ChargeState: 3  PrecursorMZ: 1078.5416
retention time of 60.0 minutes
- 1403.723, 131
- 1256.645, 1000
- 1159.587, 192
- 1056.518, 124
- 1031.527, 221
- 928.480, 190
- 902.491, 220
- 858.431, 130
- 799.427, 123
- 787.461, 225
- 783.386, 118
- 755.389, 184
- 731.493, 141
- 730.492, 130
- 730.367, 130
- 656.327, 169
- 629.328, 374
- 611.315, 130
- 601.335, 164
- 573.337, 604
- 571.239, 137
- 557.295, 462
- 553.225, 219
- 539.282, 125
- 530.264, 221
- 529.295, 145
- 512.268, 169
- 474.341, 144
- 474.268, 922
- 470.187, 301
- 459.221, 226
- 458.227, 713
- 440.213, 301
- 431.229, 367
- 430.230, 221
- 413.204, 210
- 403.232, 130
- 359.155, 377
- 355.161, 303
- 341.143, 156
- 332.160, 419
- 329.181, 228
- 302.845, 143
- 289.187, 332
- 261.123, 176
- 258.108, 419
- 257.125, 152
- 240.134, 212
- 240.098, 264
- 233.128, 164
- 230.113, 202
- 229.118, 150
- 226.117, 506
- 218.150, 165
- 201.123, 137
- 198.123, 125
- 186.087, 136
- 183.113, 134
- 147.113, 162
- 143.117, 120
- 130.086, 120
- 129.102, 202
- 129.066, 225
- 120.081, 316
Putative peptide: VTGAEVPTPYAVGLEQMSFPQEDTIVGQAAK, probability 99%
Mods: none; Molecular formula: C143H225N35O48S; Matched intensity: 83%; Backbone bonds with an ion: 16 of 30; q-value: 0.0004
Fragment annotation:
| m/z | ion |
|---|---|
| 147.11 | y1 |
| 218.15 | y2 |
| 289.19 | y3 |
| 474.27 | y5 |
| 573.34 | y6 |
| 787.46 | y8 |
| 902.49 | y9 |
| 1031.53 | y10 |
| 1159.59 | y11 |
| 1256.65 | y12 |
| 1403.72 | y13 |
| 201.12 | b2 |
| 329.18 | b4 |
| 458.23 | b5 |
| 557.30 | b6 |
| 755.39 | b8 |
| 129.10 | y1-H2O |
| 130.09 | y1-NH3 |
| 183.11 | b2-H2O |
| 240.13 | b3-H2O |
| 440.21 | b5-H2O |
| 539.28 | b6-H2O |
| 430.23 | a5 |
| 529.30 | a6 |
| 129.07 | int(GA) |
| 186.09 | int(GQ) |
| 198.12 | int(PQ-CO) |
| 226.12 | int(PQ) |
| 229.12 | int(EV) |
| 230.11 | int(TGA) |
| 233.13 | int(PY-CO) |
| 240.10 | int(EQ-H2O) |
| 257.13 | int(GQA) |
| 258.11 | int(EQ) |
| 261.12 | int(PY) |
| 332.16 | int(PYA) |
| 355.16 | int(PQE) |
| 359.16 | int(TGAE) |
| 431.23 | int(PYAV) |
| 459.22 | int(PTPY) |
| 470.19 | int(PQED) |
| 530.26 | int(PTPYA) |
| 571.24 | int(PQEDT) |
| 601.34 | int(PYAVGL) |
| 629.33 | int(PTPYAV) |
| 120.08 | immonium F |

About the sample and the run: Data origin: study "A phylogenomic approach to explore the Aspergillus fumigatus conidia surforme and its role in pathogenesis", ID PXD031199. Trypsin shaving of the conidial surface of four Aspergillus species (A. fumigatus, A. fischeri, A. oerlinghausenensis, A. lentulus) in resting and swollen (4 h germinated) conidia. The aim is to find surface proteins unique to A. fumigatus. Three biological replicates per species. Recorded for this sample: material: conidial surface peptides (trypsin shaving); medium: potato dextrose agar. Protease: trypsin. The peptides were measured on Q Exactive HF.